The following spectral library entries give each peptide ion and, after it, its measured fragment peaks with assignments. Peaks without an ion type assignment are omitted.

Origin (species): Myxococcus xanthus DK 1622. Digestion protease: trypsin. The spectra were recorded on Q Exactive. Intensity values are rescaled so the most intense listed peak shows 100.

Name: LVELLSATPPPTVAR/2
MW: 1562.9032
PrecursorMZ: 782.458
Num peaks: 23
175.12 9 y1+
185.16 22 a2+
201.12 4 internal LS
213.16 29 b2+
215.14 6 internal EL-CO
227.18 5 internal LL
229.12 8 internal VE
243.13 12 internal EL
342.20 43 b3+
356.22 8 internal ELL
427.29 8 a4+
455.29 24 b4+
540.37 4 a5+
568.37 4 b5+
640.38 6 y6+
720.41 4 y7-NH3+
737.43 100 y7+
838.48 41 y8+
909.51 22 y9+
978.53 8 y10-H2O+
996.55 59 y10+
1109.63 20 y11+
1222.72 5 y12+
Confidence: very strong, 99%

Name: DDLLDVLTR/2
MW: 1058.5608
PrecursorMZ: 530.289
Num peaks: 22
74.06 2 Imm-T
86.10 100 Imm-L/I
88.04 3 a1+
175.12 13 y1+
199.18 8 internal LL-CO
201.12 4 internal DL-CO
203.07 6 a2+
215.10 1 internal DV
215.14 4 internal LT
227.18 6 internal LL
229.12 2 internal DL
231.06 13 b2+
259.14 3 y2-NH3+
276.17 4 y2+
316.15 4 a3+
344.15 11 b3+
372.23 2 y3-NH3+
389.25 6 y3+
488.32 14 y4+
603.35 36 y5+
716.43 23 y6+
829.52 5 y7+
Confidence: very strong, 99%

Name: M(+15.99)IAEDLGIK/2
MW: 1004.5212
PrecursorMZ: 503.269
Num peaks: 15
84.05 16 Imm-E-H2O
84.08 24 Imm-K-NH3
86.10 100 Imm-L/I
102.06 13 Imm-E
104.05 20 Imm-M
129.10 34 y1-H2O+
130.09 16 y1-NH3+
147.11 34 y1+
233.13 68 a2+
261.13 9 b2+
317.22 12 y3+
430.30 17 y4+
471.27 12 precursor-CH4SO++
674.37 8 y6+
745.41 33 y7+
Confidence: very strong, 99%

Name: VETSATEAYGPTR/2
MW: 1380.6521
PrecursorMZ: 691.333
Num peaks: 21
102.06 7 Imm-E
136.08 8 Imm-Y
161.09 5 internal TS-CO
171.08 24 internal TS-H2O
175.12 28 y1+
189.09 14 internal TS
201.12 74 a2+
213.09 5 internal ET-H2O
229.12 100 b2+
231.10 5 internal ET
312.15 6 b3-H2O+
330.17 13 b3+
373.22 7 y3+
430.24 47 y4+
593.30 34 y5+
664.34 48 y6+
793.38 45 y7+
894.43 90 y8+
965.47 51 y9+
1052.50 47 y10+
1153.56 65 y11+
Confidence: very strong, 99%